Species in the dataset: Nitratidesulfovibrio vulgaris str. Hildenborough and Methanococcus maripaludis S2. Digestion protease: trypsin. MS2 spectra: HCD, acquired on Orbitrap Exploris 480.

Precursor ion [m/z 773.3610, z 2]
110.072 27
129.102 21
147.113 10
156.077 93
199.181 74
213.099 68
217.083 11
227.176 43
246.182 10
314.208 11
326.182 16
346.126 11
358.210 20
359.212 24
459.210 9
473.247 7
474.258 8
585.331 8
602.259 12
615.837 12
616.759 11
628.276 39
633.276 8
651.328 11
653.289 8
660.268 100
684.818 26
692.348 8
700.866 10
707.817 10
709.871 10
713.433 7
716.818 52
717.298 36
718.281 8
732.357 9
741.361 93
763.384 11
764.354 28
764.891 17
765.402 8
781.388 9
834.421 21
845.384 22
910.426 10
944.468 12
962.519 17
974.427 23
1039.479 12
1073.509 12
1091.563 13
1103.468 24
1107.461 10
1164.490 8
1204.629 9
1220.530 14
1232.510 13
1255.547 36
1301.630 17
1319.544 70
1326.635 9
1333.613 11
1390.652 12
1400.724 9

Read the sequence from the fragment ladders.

Converting the precursor at m/z 773.3610 (2+) to neutral mass gives 1544.707 Da.

With water plus a proton (19.018) as the starting point, the y ladder from the C-terminus reads:
y1 156.077: +137.059 = H
y2 213.099: +57.022 = G
y3 326.182: +113.083 = L/I
y5 602.259: +276.077 = a gap (could be E + M(+15.99), in either order)
y7 845.384: +243.125 = a gap (could be D + K, or R + S, in either order)
y8 974.427: +129.043 = E
y9 1103.468: +129.041 = E
y10 1232.510: +129.042 = E
y11 1319.544: +87.034 = S
Remaining mass between the last y ion and MH+: 226.17 = a mass that would fit L/I + L/I

b series from the N-terminal end, starting value H+ (1.007):
b2 227.176: +226.169 = a mass that would fit L/I + L/I
b3 314.208: +87.032 = S
b ion 944.468: +630.260 = a gap, not read here
b ion 1073.509: +129.041 = E
b ion 1220.530: +147.021 = M(+15.99)
b ion 1333.613: +113.083 = L/I
b ion 1390.652: +57.039 = G
Step from the last b ion to MH+ less water: 137.05 = H

Putting the steps together: {226.169}SEEE{243.125}EM[Oxidation]LGH. This is not a full sequence. L stands for leucine or isoleucine, which have the same mass.

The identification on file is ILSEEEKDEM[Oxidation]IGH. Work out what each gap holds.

Gap 226.169 -> IL (226.168)
Gap 243.125 -> KD (243.122)
The peptide's calculated mass is 1544.703 Da.

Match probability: 99%
Ion assignments:
110.07,imm(H)
156.08,y1
199.18,a2
213.10,y2
217.08,SE internal
227.18,b2
314.21,b3
326.18,y3
346.13,SEE internal
459.21,LSEE internal
602.26,y5
616.76,y10 2+
653.29,y6-CH4SO
684.82,y12-CH4SO 2+
707.82,y12-H2O 2+
716.82,y12 2+
741.36,prec-CH4SO 2+
764.35,prec-H2O 2+
781.39,y7-CH4SO
845.38,y7
910.43,y8-CH4SO
944.47,b8
974.43,y8
1073.51,b9
1103.47,y9
1220.53,b10
1232.51,y10
1255.55,y11-CH4SO
1319.54,y11
1333.61,b11
1390.65,b12
Probably mixed in: KVDLEKAASTEEVK, charge 2, m/z 773.92; its peaks: y1 147.11, y2 246.18, y6 692.35, y7 763.38, y8 834.42, y9 962.52, y10 1091.56, b13 1400.72